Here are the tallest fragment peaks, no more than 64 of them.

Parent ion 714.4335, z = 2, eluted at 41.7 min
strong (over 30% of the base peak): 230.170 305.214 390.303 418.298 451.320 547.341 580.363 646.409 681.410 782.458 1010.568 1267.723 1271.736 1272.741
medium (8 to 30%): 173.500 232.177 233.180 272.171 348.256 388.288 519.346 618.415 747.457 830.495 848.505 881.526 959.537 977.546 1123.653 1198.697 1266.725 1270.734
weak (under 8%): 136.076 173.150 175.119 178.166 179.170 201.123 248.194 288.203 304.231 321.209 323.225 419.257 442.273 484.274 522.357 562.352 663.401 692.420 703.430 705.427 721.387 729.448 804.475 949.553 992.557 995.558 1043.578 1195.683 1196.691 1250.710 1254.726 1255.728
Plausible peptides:
* [TMTpro]-IEVTTEK[TMTpro], 0.99
Elemental formula: C51[13C]14H112N10[15N]4O20
Monoisotopic mass: 1426.8528 Da
Mass error: -0.3 ppm
Bonds covered: 6 of 6
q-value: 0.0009
Source protein: Inter-alpha-trypsin inhibitor heavy chain H3 (Itih3, Q63416)
Protein positions: 720-726
Taxon: Rattus norvegicus
Residues whose order the peaks leave open: none
Fragment annotation:
b(2): 547.341
b(1): 418.298
y(1): 451.320
tag ion: 305.214
b(3): 646.409
y(4): 782.458
a(1): 390.303
y(3): 681.410
y(2): 580.363
y(6): 1010.568
b(4): 747.457
y(5): 881.526
b(6): 977.546
b(5): 848.505
a(2): 519.346
a(3): 618.415
b(5)-H2O: 830.495
b(6)-H2O: 959.537
precursor-H2O^2: 705.427
y(6)-H2O: 992.557
y(2)-H2O: 562.352
internal-VT: 201.123
a(6): 949.553
y(3)-H2O: 663.401
b(4)-H2O: 729.448

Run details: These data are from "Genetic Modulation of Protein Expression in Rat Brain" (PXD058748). Source organism: Rattus norvegicus. Digestion enzyme: trypsin. These are HCD spectra acquired on Orbitrap Fusion.